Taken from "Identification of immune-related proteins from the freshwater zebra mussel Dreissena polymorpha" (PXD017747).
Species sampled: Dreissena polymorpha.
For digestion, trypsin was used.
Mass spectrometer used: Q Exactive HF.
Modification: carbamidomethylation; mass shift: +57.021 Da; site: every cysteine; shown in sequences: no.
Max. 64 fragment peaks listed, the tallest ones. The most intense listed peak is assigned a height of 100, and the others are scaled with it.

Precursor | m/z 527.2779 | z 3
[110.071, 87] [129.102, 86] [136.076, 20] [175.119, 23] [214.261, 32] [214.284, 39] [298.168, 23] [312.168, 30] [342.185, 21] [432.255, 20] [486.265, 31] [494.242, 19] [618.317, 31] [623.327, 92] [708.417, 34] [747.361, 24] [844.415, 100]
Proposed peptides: {"TRVEHLPEADREK": "high, 99%"}
Elemental formula: C66H110N22O23
Calculated mass: 1578.8114 Da
Explained intensity: 70%
Backbone bonds with an ion: 6 of 12
Source protein: Ankyrin repeat domain-containing protein (DPMN_010266, A0A9D4N2V2)
Protein's organism: Dreissena polymorpha
Neutral mass: 1578.812 Da
Order not fixed by the main ion series: T1-E4, A9-D10, R11-K13
Fragment annotation:
y3 +REK	432.26
y5 +AD	618.32
y6 +E	747.36
y7 +P	844.42
b4	486.27
b5 +H	623.33
b5++	312.17
y1-H2O	129.10
Imm-H	110.07